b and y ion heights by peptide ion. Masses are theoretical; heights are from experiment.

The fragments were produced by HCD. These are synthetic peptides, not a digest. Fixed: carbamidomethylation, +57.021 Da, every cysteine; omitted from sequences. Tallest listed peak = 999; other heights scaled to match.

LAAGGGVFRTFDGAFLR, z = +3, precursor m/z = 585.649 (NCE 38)
175.119 400 "y_1"
185.128 680 "b_2"
256.166 43 "b_3"
288.203 41 "y_2"
313.187 8 "b_4"
413.216 11 "y_7++"
435.271 39 "y_3"
506.309 13 "y_4"
541.791 26 "y_9++"
563.330 649 "y_5"
615.325 98 "y_10++"
664.859 30 "y_11++"
678.357 65 "y_6"
693.370 61 "y_12++"
721.881 150 "y_13++"
750.391 513 "y_14++"
785.910 999 "y_15++"
790.915 9 "b_16++"
821.428 464 "y_16++"
825.425 65 "y_7"
926.473 114 "y_8"
1467.738 9 "b_15"

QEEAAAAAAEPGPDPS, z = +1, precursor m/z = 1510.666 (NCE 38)
203.103 999 "y_2"
258.108 159 "b_2"
318.130 94 "y_3"
387.151 133 "b_3"
415.182 184 "y_4"
458.188 82 "b_4"
472.204 265 "y_5"
529.225 77 "b_5"
569.257 639 "y_6"
600.262 104 "b_6"
671.299 65 "b_7"
742.337 44 "b_8"

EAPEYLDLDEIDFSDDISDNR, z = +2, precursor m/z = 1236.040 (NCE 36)
175.119 107 "y_1"
289.162 999 "y_2"
491.221 119 "y_4"
604.305 539 "y_5"
719.332 410 "y_6"
834.359 77 "y_7"
921.391 182 "y_8"
1068.459 580 "y_9"
1183.486 357 "y_10"
1296.570 103 "y_11"
1425.613 99 "y_12"
1540.640 214 "y_13"
1653.724 89 "y_14"
1768.751 71 "y_15"

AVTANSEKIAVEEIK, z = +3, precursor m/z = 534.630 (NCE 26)
147.113 18 "y_1"
171.113 120 "b_2"
260.197 36 "y_2"
272.160 14 "b_3"
309.179 2 "y_5++"
343.198 1 "b_4"
344.697 1 "y_6++"
389.239 8 "y_3"
401.239 3 "y_7++"
457.241 1 "b_5"
457.751 2 "b_9++"
465.287 3 "y_8++"
493.269 1 "b_10++"
518.282 16 "y_4"
529.808 2 "y_9++"
573.324 12 "y_10++"
617.350 23 "y_5"
630.346 71 "y_11++"
665.864 91 "y_12++"
673.315 2 "b_7"
688.388 39 "y_6"
716.388 999 "y_13++"
765.922 28 "y_14++"
801.472 19 "y_7"
914.494 6 "b_9"
929.567 8 "y_8"
985.531 2 "b_10"
1058.609 3 "y_9"
1145.641 3 "y_10"
1259.684 2 "y_11"

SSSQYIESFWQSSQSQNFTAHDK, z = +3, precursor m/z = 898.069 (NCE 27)
147.113 27 "y_1"
175.071 155 "b_2"
262.140 21 "y_2"
390.162 155 "b_4"
399.199 122 "y_3"
470.236 96 "y_4"
553.225 200 "b_5"
571.283 104 "y_5"
666.309 84 "b_6"
675.308 84 "y_12++"
718.352 59 "y_6"
739.337 100 "y_13++"
795.352 27 "b_7"
832.377 440 "y_14++"
832.395 440 "y_7"
905.911 190 "y_15++"
949.427 585 "y_16++"
960.453 35 "y_8"
1013.948 919 "y_17++"
1047.485 153 "y_9"
1070.490 999 "y_18++"
1152.022 925 "y_19++"
1175.544 89 "y_10"
1216.051 118 "y_20++"
1259.567 141 "y_21++"
1262.576 121 "y_11"
1349.608 185 "y_12"
1477.667 62 "y_13"

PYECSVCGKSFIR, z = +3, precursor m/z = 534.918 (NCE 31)
175.119 221 "y_1"
261.123 283 "b_2"
288.203 62 "y_2"
325.703 29 "y_5++"
354.214 41 "y_6++"
390.166 136 "b_3"
434.229 203 "y_7++"
435.271 85 "y_3"
483.763 55 "y_8++"
522.303 324 "y_4"
527.279 163 "y_9++"
550.197 62 "b_4"
607.294 587 "y_10++"
637.229 75 "b_5"
671.816 987 "y_11++"
707.420 301 "y_6"
753.347 999 "y_12++"
867.451 411 "y_7"
966.519 90 "y_8"
1053.551 113 "y_9"
1213.582 58 "y_10"

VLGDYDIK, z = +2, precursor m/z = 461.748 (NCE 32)
147.113 180 "y_1"
213.160 202 "b_2"
260.197 474 "y_2"
270.181 13 "b_3"
327.161 4 "y_5++"
375.224 102 "y_3"
385.208 7 "b_4"
412.213 16 "y_7++"
538.287 241 "y_4"
653.314 60 "y_5"
710.336 999 "y_6"
823.420 377 "y_7"

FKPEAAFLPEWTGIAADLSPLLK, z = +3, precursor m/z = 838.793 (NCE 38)
147.113 78 "y_1"
187.144 10 "y_3++"
260.197 265 "y_2"
276.171 140 "b_2"
373.281 59 "y_3"
470.334 999 "y_4"
501.276 23 "b_9++"
502.266 11 "b_4"
557.366 275 "y_5"
573.303 20 "b_5"
644.340 217 "b_6"
670.450 199 "y_6"
757.417 97 "y_14++"
785.477 185 "y_7"
791.409 45 "b_7"
856.514 294 "y_8"
904.493 251 "b_8"
927.551 390 "y_9"
1040.635 45 "y_10"
1097.656 174 "y_11"
1130.588 125 "b_10"
1198.704 89 "y_12"
1384.783 24 "y_13"
1474.737 22 "b_13"

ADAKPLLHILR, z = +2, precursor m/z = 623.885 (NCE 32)
175.119 48 "y_1"
187.071 42 "b_2"
258.108 25 "b_3"
288.203 20 "y_2"
326.219 6 "y_5++"
382.761 4 "y_6++"
386.203 16 "b_4"
401.287 18 "y_3"
423.745 3 "b_8++"
431.287 191 "y_7++"
483.256 18 "b_5"
495.335 61 "y_8++"
530.853 102 "y_9++"
538.346 74 "y_4"
588.367 16 "y_10++"
596.340 6 "b_6"
651.430 54 "y_5"
709.424 10 "b_7"
764.514 44 "y_6"
846.483 7 "b_8"
861.567 999 "y_7"
959.567 5 "b_9"
989.662 18 "y_8"
1060.699 7 "y_9"
1072.651 7 "b_10"

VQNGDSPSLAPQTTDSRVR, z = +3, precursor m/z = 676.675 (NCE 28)
175.119 33 "y_1"
228.134 259 "b_2"
342.177 38 "b_3"
517.320 33 "y_4"
530.281 64 "y_9++"
565.799 45 "y_10++"
622.341 24 "y_11++"
665.857 30 "y_12++"
714.384 369 "y_13++"
757.900 321 "y_14++"
815.413 85 "y_15++"
843.924 229 "y_16++"
900.945 999 "y_17++"

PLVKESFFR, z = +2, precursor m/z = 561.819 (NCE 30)
175.119 475 "y_1"
211.144 943 "b_2"
310.213 230 "b_3"
456.751 106 "y_7++"
513.293 139 "y_8++"
556.288 255 "y_4"
685.330 572 "y_5"
813.425 844 "y_6"
912.494 999 "y_7"
1025.578 100 "y_8"

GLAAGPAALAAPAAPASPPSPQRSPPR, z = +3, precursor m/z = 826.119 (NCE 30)
171.113 85 "b_2"
175.119 5 "y_1"
242.150 196 "b_3"
313.187 47 "b_4"
370.208 48 "b_5"
456.257 15 "y_4"
467.261 18 "b_6"
538.298 48 "b_7"
559.807 25 "y_10++"
603.323 6 "y_11++"
609.336 70 "b_8"
687.368 97 "y_13++"
722.420 51 "b_9"
722.886 33 "y_14++"
758.405 24 "y_15++"
793.457 30 "b_10"
806.931 999 "y_16++"
842.450 505 "y_17++"
864.494 20 "b_11"
877.968 759 "y_18++"
934.510 509 "y_19++"
970.029 260 "y_20++"
1005.548 66 "y_21++"
1054.074 371 "y_22++"
1054.566 538 "b_24++"
1082.585 340 "y_23++"
1118.103 68 "y_24++"
1118.607 113 "y_10"
1153.622 33 "y_25++"
1373.728 6 "y_13"

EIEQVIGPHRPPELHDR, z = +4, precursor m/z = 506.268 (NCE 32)
175.119 204 "y_1"
214.106 16 "y_3++"
243.134 52 "b_2"
270.648 23 "y_4++"
290.146 16 "y_2"
383.696 9 "y_6++"
386.204 79 "y_9+++"
418.555 168 "y_10+++"
427.205 26 "y_3"
432.222 86 "y_7++"
437.562 542 "y_11+++"
475.257 292 "y_12+++"
508.279 110 "y_13+++"
510.273 105 "y_8++"
540.289 46 "y_4"
550.966 19 "y_14+++"
578.802 160 "y_9++"
593.980 22 "y_15+++"
599.304 12 "b_5"
627.329 328 "y_10++"
628.841 21 "b_11++"
655.839 999 "y_11++"
712.381 449 "y_12++"
712.388 449 "b_6"
761.916 223 "y_13++"
766.384 22 "y_6"
825.945 9 "y_14++"
863.437 71 "y_7"

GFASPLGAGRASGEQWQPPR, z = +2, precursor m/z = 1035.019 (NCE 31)
175.119 195 "y_1"
205.097 61 "b_2"
272.172 62 "y_2"
276.134 122 "b_3"
363.166 76 "b_4"
369.224 999 "y_3"
497.283 67 "y_4"
811.421 478 "y_6"
853.940 69 "y_16++"
914.484 118 "b_10"
997.485 86 "y_8"
1155.554 200 "y_10"
1258.617 253 "b_14"
1700.814 228 "b_17"